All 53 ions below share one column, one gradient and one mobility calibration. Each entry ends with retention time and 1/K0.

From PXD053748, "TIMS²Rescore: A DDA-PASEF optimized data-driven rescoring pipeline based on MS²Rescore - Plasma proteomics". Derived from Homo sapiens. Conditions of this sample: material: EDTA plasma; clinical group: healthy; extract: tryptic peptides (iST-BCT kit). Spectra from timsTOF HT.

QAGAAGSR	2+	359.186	1.7	0.688
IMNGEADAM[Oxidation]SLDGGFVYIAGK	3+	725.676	29.5	0.987
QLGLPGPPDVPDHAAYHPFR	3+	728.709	25.8	0.929
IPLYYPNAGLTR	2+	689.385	26.8	0.993
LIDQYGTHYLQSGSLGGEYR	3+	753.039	24.1	1.011
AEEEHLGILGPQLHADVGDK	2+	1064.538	23.8	1.180
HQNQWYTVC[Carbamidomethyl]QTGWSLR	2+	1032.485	26.3	1.159
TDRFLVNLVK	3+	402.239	25.5	0.732
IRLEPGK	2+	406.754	12.9	0.759
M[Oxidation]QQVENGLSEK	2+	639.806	12.0	0.904
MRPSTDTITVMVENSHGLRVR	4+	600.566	24.2	0.882
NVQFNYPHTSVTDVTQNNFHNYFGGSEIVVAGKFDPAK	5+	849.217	29.8	1.099
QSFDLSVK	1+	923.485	20.9	1.275
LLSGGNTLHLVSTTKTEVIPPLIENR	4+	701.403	29.3	0.964
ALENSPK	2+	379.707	8.2	0.748
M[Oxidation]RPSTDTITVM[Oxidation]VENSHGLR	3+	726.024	18.9	0.971
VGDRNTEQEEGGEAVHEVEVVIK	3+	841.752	23.8	1.079
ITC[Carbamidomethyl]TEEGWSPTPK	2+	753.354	18.8	0.981
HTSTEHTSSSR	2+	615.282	1.1	0.883
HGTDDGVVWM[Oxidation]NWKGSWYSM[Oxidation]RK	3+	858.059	24.0	1.040
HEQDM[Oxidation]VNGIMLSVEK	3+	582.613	23.1	0.861
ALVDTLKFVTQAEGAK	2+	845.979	29.2	1.162
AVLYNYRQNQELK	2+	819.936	17.6	1.068
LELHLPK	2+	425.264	21.6	0.791
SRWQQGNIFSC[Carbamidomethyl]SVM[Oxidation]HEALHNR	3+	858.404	20.3	1.043
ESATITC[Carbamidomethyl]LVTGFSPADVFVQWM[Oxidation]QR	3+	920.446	33.5	0.996
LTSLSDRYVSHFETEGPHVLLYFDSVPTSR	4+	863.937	30.8	0.977
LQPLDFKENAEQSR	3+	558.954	20.5	0.821
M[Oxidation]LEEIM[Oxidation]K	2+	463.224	13.2	0.788
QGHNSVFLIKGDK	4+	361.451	16.4	0.720
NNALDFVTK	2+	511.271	23.0	0.844
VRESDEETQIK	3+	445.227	9.9	0.729
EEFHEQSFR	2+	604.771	14.3	0.889
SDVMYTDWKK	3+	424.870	18.3	0.734
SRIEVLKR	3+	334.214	11.7	0.685
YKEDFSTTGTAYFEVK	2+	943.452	24.3	1.129
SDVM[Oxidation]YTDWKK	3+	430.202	15.5	0.720
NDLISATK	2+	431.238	15.2	0.780
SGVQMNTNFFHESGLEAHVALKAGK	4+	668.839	25.5	0.939
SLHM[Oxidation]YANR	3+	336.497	8.7	0.689
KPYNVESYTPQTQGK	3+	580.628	15.5	0.795
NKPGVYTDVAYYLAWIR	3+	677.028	32.3	0.979
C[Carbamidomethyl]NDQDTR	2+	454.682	1.8	0.781
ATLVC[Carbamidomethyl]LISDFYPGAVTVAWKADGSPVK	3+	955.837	33.1	1.159
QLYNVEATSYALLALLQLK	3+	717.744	33.8	1.020
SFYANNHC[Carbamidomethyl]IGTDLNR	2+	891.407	19.0	1.085
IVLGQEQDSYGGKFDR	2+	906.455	19.6	1.117
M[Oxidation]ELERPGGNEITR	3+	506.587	14.1	0.852
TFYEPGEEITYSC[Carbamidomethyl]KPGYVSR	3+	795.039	23.4	1.017
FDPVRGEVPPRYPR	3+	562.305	18.8	0.877
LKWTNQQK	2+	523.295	11.3	0.854
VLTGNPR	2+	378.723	10.0	0.744
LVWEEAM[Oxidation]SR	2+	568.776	20.0	0.897